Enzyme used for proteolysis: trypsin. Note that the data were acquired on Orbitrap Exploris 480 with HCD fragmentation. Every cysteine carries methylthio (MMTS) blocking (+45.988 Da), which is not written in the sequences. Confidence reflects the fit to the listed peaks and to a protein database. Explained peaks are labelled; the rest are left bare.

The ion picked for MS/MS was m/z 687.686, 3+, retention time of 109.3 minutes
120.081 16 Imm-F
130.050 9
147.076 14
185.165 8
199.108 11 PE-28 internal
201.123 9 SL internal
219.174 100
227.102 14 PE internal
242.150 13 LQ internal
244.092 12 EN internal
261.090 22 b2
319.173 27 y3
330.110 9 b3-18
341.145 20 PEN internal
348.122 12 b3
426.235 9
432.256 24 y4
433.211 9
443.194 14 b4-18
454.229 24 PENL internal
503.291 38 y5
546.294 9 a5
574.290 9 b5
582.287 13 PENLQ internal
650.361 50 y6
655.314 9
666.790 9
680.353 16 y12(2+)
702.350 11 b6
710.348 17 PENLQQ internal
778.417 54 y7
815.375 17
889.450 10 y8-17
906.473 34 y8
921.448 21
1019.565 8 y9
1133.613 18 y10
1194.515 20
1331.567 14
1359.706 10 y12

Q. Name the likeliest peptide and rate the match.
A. MESLLQPENLQQFAISGR, 0.99

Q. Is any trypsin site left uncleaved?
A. None were missed.

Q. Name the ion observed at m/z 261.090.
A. The identity of the m/z 261.090 peak is b2: the first 2 residues (ME), charge 1+.